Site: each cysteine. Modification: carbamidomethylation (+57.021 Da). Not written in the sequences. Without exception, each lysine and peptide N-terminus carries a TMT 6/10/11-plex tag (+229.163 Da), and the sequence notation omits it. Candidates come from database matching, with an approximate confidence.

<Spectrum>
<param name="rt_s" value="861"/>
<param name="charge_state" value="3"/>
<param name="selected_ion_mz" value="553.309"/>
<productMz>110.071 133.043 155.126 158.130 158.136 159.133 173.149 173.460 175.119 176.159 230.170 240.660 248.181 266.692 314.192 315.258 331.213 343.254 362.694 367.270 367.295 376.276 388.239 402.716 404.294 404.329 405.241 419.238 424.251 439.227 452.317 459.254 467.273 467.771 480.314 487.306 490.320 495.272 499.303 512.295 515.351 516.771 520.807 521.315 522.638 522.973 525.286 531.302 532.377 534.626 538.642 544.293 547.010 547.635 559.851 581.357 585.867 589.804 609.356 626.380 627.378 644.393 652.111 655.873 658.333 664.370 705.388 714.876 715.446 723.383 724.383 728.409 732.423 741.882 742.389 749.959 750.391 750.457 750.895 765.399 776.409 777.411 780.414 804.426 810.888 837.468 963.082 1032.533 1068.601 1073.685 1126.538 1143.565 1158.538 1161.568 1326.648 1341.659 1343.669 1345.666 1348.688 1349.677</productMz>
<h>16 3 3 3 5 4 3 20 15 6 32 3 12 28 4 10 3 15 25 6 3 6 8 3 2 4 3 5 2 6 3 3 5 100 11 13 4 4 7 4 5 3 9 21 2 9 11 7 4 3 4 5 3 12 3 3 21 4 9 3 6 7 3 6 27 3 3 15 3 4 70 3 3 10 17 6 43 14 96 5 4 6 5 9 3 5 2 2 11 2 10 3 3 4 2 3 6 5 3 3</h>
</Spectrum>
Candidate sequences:
- LHEDLCEKR - very strong, 99%
Modified residues: only the fixed ones; Chemical formula: C65[13C]8H122N18[15N]2O21S; Explained intensity: 48%; Bond coverage: 8 of 8; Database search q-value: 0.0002; Protein match: Leucine-rich repeat-containing protein 47 (LRRC47, Q8N1G4); Precursor neutral mass: 1656.905 Da; Order not shown by the fragments: none
Assignments: [(467.77, "y5++"), (724.38, "b4"), (230.17, "intact tag"), (266.69, "y2++"), (658.33, "y8++"), (362.69, "b4++"), (110.07, "imm. H"), (343.25, "b1"), (175.12, "y1"), (487.31, "internal-EK"), (547.64, "precursor-NH3+++"), (480.31, "b2"), (525.29, "y6++"), (315.26, "a1"), (1126.54, "b7"), (609.36, "b3"), (804.43, "y4-NH3"), (644.39, "y3-NH3"), (439.23, "y8+++"), (515.35, "y2-NH3"), (419.24, "b5++"), (837.47, "b5"), (589.80, "y7++"), (1161.57, "y7-NH3"), (532.38, "y2"), (331.21, "y3++"), (581.36, "a3"), (452.32, "a2"), (459.25, "y5-NH3++"), (240.66, "b2++"), (402.72, "y4-NH3++"), (133.04, "imm. C(cam)"), (516.77, "y6-NH3++"), (1032.53, "y6-NH3")]

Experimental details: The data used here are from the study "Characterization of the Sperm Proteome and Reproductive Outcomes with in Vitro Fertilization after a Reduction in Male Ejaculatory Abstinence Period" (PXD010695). Organism(s): Homo sapiens. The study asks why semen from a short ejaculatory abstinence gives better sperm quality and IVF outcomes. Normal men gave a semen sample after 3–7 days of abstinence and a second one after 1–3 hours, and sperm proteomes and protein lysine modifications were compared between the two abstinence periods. The sample: material: sperm from semen; clinical group: normal. Proteins were proteolysed with trypsin. Fragmentation: HCD; instrument: Orbitrap Fusion.